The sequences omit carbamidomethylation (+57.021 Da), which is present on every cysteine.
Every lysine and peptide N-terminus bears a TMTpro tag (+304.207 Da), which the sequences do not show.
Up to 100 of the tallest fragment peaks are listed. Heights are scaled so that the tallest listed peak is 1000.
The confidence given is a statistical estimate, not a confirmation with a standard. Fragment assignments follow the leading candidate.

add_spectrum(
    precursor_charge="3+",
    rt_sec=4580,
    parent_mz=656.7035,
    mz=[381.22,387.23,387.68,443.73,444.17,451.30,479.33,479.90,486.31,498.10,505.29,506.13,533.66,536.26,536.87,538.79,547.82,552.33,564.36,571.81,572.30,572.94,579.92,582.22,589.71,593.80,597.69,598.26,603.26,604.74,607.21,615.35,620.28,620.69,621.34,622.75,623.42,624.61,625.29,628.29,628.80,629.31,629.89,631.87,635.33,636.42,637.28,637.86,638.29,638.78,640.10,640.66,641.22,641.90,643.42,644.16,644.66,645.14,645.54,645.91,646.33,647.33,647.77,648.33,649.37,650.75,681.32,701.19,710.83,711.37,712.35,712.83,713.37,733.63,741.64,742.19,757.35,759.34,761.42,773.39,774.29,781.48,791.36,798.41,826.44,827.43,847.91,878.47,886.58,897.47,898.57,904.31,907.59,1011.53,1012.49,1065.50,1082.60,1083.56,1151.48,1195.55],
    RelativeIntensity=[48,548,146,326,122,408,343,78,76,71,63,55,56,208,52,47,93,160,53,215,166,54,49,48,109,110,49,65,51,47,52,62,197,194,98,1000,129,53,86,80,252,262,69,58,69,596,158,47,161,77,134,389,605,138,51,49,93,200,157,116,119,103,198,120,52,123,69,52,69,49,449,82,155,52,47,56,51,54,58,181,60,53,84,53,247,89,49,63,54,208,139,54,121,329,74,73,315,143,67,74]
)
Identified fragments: y3 +LVR at 387.23; y4 +V at 486.31; y5 +E at 615.35; y6 +P at 712.35; y7 +N at 826.44; y9 +NA at 1011.53; y10 +A at 1082.60; y11 +L at 1195.55; b2 +SL at 505.29; b3 +M at 636.42; b4 +H at 773.39; b5 +L at 886.58; b5^2 at 443.73; b6^2 +A at 479.33; b7^2 +N at 536.26; b8^2 +A at 571.81; b9^2 +N at 629.31; b12^2 +PEV at 791.36; b13^2 +L at 847.91; y8 or b14^2 at 897.47; precursor-H2O^3 at 650.75; b3+i at 637.28; b4+i at 774.29; y7+i at 827.43; y9+i at 1012.49; y10+i at 1083.56
Best candidate: SLMHLANANPEVLVR
Confidence: 99%
Other contenders: none close
Theoretical neutral mass: 1967.0947 Da
Precursor error: -3.1 ppm
Matched intensity: 38%
Bond coverage: 12 of 14
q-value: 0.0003
Protein: Helicase POLQ-like (HELQ, Q8TDG4)
Residues: 1034-1048

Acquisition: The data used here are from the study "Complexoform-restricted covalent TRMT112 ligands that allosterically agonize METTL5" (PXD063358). Taxonomy: Homo sapiens. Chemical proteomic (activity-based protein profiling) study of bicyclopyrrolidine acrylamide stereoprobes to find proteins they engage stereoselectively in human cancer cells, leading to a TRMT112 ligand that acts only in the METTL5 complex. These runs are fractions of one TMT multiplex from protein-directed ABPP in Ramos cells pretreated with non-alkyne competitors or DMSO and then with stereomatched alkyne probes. Conditions of this sample: strain: Ramos; material: cells; extract: streptavidin enrichment of probe-labelled proteins (protein-directed ABPP); method: TMT multiplex, MS3, Orbitrap; multiplexed conditions: DMSO or competitors FWG-1A, FWG-1B, FWG-2A, FWG-2B (50 µM, 3 h) followed by alkyne probes FWG-3A, FWG-3B, FWG-4A, FWG-4B (10 µM, 1 h); fraction: 09. Enzymatic digestion was performed using trypsin. The method of fragmentation was CID. Fragments were measured at unit resolution, so match them within 0.5 m/z.